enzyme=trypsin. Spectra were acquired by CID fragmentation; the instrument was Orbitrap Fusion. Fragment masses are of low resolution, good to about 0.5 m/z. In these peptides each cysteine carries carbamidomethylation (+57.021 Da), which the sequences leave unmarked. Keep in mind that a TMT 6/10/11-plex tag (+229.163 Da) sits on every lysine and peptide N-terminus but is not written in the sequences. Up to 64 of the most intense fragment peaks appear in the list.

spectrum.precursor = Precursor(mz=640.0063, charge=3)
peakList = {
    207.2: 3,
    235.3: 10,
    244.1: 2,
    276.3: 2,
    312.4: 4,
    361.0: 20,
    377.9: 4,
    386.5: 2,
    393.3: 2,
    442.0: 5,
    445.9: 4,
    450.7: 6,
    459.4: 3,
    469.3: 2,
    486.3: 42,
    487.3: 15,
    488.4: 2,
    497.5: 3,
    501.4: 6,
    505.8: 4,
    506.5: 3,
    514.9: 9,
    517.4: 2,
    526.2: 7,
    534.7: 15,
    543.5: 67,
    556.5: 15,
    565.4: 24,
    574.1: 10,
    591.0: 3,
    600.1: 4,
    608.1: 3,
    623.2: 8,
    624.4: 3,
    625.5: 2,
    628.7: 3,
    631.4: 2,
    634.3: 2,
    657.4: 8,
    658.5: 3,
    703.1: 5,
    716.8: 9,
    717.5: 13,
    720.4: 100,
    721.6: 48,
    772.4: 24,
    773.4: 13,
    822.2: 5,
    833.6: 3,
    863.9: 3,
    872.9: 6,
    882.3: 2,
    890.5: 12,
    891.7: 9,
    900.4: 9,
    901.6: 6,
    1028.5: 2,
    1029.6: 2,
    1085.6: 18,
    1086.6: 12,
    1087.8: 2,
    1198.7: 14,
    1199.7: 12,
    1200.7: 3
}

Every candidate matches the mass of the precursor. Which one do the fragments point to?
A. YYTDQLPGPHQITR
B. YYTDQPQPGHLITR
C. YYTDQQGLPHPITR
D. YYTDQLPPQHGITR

C, YYTDQQGLPHPITR. Per candidate, the matched b and y ions number 11 for A, 10 for B, 23 for C and 11 for D.

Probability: 0.99
Peak annotations: 276.3 -> y2, 486.3 -> y4, 312.4 -> y5++, 720.4 -> y6, 361.0 -> y6++, 833.6 -> y7, 890.5 -> y8, 445.9 -> y8++, 574.1 -> y10++, 631.4 -> y11++, 393.3 -> b1, 556.5 -> b2, 657.4 -> b3, 772.4 -> b4, 900.4 -> b5, 1028.5 -> b6, 514.9 -> b6++, 1085.6 -> b7, 543.5 -> b7++, 1198.7 -> b8, 600.1 -> b8++, 716.8 -> b10++, 822.2 -> b12++, 591.0 -> b8-H2O++, 634.3 -> precursor-H2O+++, 487.3 -> y4 isotope, 658.5 -> b3 isotope, 721.6 -> y6 isotope, 773.4 -> b4 isotope, 901.6 -> b5 isotope, 1029.6 -> b6 isotope, 1086.6 -> b7 isotope, 1199.7 -> b8 isotope